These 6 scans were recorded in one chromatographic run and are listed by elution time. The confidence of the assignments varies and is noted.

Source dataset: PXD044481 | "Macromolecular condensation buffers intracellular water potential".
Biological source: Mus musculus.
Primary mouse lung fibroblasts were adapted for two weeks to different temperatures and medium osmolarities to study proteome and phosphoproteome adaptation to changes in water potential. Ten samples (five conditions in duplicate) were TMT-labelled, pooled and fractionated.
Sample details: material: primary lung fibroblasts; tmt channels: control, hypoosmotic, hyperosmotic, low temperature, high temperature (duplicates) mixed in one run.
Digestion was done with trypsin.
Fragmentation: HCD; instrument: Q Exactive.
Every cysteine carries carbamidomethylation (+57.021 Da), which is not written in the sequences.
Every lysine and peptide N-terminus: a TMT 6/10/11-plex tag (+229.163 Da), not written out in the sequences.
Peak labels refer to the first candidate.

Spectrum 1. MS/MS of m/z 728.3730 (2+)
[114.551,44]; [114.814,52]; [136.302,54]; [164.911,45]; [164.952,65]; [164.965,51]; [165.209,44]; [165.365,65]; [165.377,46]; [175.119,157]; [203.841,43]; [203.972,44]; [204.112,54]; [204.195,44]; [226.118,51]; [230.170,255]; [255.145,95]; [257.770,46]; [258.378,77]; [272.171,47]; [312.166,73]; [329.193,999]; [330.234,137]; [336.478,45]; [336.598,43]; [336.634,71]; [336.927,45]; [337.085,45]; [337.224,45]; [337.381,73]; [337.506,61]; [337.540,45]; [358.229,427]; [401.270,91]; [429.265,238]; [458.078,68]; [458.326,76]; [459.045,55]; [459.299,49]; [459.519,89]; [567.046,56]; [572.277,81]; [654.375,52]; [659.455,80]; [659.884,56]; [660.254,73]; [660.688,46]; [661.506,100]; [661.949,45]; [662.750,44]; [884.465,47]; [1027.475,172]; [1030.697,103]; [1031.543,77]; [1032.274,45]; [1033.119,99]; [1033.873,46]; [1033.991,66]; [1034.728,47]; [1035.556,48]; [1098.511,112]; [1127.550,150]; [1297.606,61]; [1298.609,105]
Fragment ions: 175.119 = y1; 226.118 = internal PQ; 230.170 = cleaved tag; 255.145 = y2-NH3; 272.171 = y2; 312.166 = y3-NH3; 329.193 = y3; 330.234 = a1; 358.229 = b1; 401.270 = a2; 429.265 = b2; 572.277 = y6; 654.375 = b4; 884.465 = b6; 1027.475 = y10; 1098.511 = y11; 1127.550 = b9
Possible identities:
* QAPQTEGADGPR | secure, 99%
PTMs: only the fixed ones; Bonds covered: 7 of 11; Protein's organism: Mus musculus

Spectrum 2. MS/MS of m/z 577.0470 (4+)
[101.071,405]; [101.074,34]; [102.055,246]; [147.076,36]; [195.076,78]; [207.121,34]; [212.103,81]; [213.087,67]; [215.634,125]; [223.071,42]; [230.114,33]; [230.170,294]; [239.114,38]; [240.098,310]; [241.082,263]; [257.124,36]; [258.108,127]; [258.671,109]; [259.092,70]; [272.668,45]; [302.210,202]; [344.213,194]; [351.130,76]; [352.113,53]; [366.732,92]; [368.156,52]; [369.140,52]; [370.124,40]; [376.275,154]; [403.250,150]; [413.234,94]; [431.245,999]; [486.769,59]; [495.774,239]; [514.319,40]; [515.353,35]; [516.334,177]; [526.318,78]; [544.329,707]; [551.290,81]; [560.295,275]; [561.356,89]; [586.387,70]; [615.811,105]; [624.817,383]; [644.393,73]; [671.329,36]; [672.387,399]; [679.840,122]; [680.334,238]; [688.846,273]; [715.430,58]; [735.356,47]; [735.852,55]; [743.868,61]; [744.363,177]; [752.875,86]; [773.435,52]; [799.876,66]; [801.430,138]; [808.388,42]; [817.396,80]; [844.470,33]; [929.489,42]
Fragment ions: 101.071 = imm(Q); 102.055 = imm(E); 230.114 = internal QE-CO; 230.170 = cleaved tag; 240.098 = internal QE-H2O; 241.082 = internal EE-H2O; 257.124 = internal QQ; 258.108 = internal QE; 259.092 = internal EE; 302.210 = y3²⁺; 344.213 = b1; 366.732 = y4²⁺; 376.275 = y1; 403.250 = a2; 413.234 = b2-H2O; 431.245 = b2; 486.769 = y6-H2O²⁺; 495.774 = y6²⁺; 515.353 = y2-NH3; 516.334 = a3; 526.318 = b3-H2O; 544.329 = b3; 551.290 = y7-H2O²⁺; 560.295 = y7²⁺; 586.387 = y3-NH3; 615.811 = y8-H2O²⁺; 624.817 = y8²⁺; 644.393 = a4; 672.387 = b4; 679.840 = y9-H2O²⁺; 680.334 = y9-NH3²⁺; 688.846 = y9²⁺; 715.430 = y4-NH3; 743.868 = y10-H2O²⁺; 744.363 = y10-NH3²⁺; 752.875 = y10²⁺; 773.435 = a5; 801.430 = b5; 808.388 = y11-H2O²⁺; 817.396 = y11²⁺; 844.470 = y5-NH3; 929.489 = b6
Possible identities:
* NSLQEQQEEEEEARK | secure, 99%
PTMs: only the fixed ones; Bonds covered: 12 of 14; Protein's organism: Mus musculus

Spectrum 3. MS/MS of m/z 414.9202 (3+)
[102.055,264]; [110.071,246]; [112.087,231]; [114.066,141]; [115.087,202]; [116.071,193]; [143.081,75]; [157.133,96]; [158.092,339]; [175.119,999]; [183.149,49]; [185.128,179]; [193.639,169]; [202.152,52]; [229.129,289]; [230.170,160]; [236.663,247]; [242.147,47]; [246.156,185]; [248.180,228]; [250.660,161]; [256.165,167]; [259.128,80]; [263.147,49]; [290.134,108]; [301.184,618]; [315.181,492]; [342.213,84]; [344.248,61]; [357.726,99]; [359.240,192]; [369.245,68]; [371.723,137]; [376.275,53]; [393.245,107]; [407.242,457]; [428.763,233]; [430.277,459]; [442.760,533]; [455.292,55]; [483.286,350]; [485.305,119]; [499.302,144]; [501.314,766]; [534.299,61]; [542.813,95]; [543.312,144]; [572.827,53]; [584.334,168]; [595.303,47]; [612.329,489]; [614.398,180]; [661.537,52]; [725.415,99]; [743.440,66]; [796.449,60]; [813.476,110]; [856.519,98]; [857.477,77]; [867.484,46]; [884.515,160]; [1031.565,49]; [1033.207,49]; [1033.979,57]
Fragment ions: 102.055 = imm(E); 112.087 = imm(R-NH3); 115.087 = internal AA-CO; 143.081 = internal AA; 157.133 = internal LA-CO; 158.092 = y1-NH3; 175.119 = y1; 185.128 = internal LA; 193.639 = b1²⁺; 229.129 = y2-NH3; 230.170 = cleaved tag; 242.147 = b2-NH3²⁺; 246.156 = y2; 250.660 = b2²⁺; 256.165 = internal LAA; 315.181 = b3²⁺; 342.213 = y3-NH3; 359.240 = y3; 371.723 = b4²⁺; 407.242 = b5²⁺; 430.277 = y4; 442.760 = b6²⁺; 483.286 = b2-NH3; 499.302 = b7²⁺; 501.314 = y5; 612.329 = b3-NH3; 614.398 = y6; 725.415 = b4-NH3; 743.440 = y7; 796.449 = b5-NH3; 813.476 = b5; 856.519 = a6; 857.477 = y8; 867.484 = b6-NH3; 884.515 = b6
Possible identities:
* RNELAALAR | secure, 99%
PTMs: only the fixed ones; Bonds covered: 8 of 8; Protein's organism: Mus musculus

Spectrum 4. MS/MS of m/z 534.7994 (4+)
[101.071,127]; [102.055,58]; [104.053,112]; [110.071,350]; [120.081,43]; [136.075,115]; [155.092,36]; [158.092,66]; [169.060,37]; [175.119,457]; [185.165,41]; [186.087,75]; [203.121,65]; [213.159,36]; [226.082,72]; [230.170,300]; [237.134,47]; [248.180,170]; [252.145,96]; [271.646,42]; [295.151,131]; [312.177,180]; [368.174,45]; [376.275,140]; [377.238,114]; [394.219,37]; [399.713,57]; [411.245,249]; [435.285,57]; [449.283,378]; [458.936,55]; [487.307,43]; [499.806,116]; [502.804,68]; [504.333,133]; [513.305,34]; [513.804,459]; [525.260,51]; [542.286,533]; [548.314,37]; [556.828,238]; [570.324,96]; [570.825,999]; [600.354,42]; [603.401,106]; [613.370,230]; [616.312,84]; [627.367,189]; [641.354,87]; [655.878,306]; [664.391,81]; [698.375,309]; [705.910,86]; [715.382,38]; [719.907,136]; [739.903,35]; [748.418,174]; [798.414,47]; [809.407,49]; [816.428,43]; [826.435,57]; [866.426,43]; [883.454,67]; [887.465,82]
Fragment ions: 101.071 = imm(Q); 102.055 = imm(E); 104.053 = imm(M); 110.071 = imm(H); 120.081 = imm(F); 136.075 = imm(Y); 158.092 = y1-NH3; 175.119 = y1; 186.087 = internal GQ; 230.170 = cleaved tag; 237.134 = internal VH; 271.646 = y4²⁺; 295.151 = y2-NH3; 312.177 = y2; 368.174 = internal MVH; 377.238 = b1; 394.219 = y3-NH3; 411.245 = y3; 449.283 = b3²⁺; 487.307 = internal KE; 513.804 = b4²⁺; 525.260 = y4-NH3; 542.286 = y4; 570.825 = b5²⁺; 627.367 = b6²⁺; 641.354 = y5; 655.878 = b7²⁺; 698.375 = y6; 719.907 = b8²⁺; 739.903 = b9-NH3²⁺; 748.418 = b9²⁺; 809.407 = y7-NH3; 826.435 = y7; 866.426 = y8-NH3; 883.454 = y8
Possible identities:
* FYKENLGQGVMVHR | secure, 99%
PTMs: only the fixed ones; Bonds covered: 12 of 13; Protein's organism: Mus musculus

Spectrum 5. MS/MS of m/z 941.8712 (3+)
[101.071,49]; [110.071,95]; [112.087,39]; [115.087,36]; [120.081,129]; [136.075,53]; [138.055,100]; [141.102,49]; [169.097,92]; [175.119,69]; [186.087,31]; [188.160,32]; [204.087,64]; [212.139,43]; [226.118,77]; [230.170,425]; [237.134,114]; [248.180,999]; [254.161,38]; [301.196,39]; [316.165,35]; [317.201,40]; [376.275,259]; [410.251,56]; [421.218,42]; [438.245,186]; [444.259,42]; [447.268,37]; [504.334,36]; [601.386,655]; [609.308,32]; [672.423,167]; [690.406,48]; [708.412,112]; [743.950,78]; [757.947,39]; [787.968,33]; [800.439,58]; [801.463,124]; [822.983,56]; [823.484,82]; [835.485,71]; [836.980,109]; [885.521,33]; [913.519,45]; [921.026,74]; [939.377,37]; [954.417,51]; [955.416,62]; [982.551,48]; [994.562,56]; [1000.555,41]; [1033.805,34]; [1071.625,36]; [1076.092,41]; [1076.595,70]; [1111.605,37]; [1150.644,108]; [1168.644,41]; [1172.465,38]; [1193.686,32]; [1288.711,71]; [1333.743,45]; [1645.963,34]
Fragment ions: none
Possible identities: unknown

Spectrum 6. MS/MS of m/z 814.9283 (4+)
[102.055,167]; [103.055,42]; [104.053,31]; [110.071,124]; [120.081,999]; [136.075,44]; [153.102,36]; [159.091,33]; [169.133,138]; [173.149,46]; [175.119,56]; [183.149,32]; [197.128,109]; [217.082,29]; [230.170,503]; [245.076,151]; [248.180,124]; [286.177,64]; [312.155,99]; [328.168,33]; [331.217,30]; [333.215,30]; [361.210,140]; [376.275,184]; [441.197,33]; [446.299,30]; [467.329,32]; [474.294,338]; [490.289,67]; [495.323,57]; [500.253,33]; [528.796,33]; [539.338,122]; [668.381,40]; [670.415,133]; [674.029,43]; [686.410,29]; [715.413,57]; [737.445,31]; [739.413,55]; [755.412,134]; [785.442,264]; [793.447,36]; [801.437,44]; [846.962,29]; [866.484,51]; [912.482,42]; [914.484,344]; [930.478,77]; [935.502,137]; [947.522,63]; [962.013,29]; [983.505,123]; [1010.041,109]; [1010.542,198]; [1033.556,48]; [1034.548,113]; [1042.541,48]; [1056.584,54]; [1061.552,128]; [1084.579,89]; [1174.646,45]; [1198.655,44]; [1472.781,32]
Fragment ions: 102.055 = imm(E); 104.053 = imm(M); 110.071 = imm(H); 120.081 = imm(F); 136.075 = imm(Y); 169.133 = internal PV-CO; 197.128 = internal PV; 217.082 = internal SE; 230.170 = cleaved tag; 245.076 = internal DE; 312.155 = internal PVD; 333.215 = a1; 361.210 = b1; 376.275 = y1; 441.197 = internal PVDE; 446.299 = a2; 467.329 = internal KH-CO; 474.294 = b2; 495.323 = internal KH; 539.338 = y2; 668.381 = y3; 670.415 = b4; 739.413 = y8²⁺; 755.412 = y4; 785.442 = b5; 914.484 = b6; 983.505 = y6; 1033.556 = a7; 1061.552 = b7; 1174.646 = b8
Possible identities:
* MLPVDEFLPVM(+15.99)FDKHPMSEYK | secure, 98%
PTMs: oxidation on M11; Bonds covered: 13 of 20; Protein's organism: Mus musculus